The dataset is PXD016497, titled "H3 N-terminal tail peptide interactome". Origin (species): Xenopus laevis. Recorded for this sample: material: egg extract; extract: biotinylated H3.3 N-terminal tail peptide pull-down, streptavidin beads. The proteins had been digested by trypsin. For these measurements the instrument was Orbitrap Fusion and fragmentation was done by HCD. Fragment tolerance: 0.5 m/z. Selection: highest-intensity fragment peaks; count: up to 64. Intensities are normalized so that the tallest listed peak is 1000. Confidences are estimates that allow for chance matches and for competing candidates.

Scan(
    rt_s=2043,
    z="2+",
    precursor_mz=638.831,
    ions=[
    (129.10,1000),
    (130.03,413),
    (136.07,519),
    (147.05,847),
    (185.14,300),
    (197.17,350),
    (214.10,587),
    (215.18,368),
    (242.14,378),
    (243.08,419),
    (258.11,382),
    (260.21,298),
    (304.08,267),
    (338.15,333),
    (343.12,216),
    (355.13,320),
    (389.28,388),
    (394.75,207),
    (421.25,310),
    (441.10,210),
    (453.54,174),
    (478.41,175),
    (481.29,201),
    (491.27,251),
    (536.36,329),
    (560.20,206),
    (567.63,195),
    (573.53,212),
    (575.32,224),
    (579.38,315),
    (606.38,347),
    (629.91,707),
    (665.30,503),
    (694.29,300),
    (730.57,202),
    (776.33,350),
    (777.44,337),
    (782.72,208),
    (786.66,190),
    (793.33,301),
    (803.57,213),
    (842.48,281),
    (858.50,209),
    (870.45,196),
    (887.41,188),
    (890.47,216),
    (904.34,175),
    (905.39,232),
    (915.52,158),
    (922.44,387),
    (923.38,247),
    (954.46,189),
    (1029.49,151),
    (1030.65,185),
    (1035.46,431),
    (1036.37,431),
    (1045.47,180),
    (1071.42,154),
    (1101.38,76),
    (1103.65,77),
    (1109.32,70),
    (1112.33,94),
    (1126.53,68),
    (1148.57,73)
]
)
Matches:
1. QLLEQEFNQK, probability 0.99
Mods: none
Theoretical neutral mass: 1275.6459 Da
Cleavages seen: 8 of 9
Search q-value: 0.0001
Measured neutral mass: 1275.647 Da
Fragment matches: 129.10: y1-H2O | 147.05: y1 | 214.10: a2 | 242.14: b2 | 338.15: b3-NH3 | 355.13: b3 | 389.28: y3 | 536.36: y4 | 629.91: p-H2O++ | 665.30: y5 | 793.33: y6 | 870.45: b7-H2O | 904.34: y7-H2O | 905.39: y7-NH3 | 922.44: y7 | 923.38: y7 isotope | 1035.46: y8 | 1148.57: y9